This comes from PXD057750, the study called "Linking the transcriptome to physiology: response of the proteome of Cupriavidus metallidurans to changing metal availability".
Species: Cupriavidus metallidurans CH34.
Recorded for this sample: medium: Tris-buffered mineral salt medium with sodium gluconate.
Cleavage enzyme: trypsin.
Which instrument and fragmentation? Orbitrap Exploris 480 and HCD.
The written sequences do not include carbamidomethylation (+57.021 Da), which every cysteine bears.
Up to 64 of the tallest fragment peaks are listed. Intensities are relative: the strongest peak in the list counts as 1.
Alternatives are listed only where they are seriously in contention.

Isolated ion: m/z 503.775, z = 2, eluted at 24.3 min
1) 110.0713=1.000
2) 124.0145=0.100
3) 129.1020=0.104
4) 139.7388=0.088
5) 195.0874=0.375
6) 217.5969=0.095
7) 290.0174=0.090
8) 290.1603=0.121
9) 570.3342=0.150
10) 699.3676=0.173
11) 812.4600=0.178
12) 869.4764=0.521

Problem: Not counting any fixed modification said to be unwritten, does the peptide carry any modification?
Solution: No, there is none to report.

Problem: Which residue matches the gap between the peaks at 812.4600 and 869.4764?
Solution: Measured gap 57.0164 versus residue mass 57.0215: a match to glycine (G).

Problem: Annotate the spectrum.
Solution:
570.3342  y5
812.4600  y7
869.4764  y8
195.0874  b2
290.1603  b3-H2O
110.0713  immonium H

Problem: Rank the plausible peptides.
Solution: HGLEQPAVR
Probability correct: 99%

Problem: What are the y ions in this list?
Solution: y5, y7 and y8.

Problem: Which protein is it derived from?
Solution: Extra-cytoplasmic solute receptor (bug, Q1LAU8), residues 297 to 305.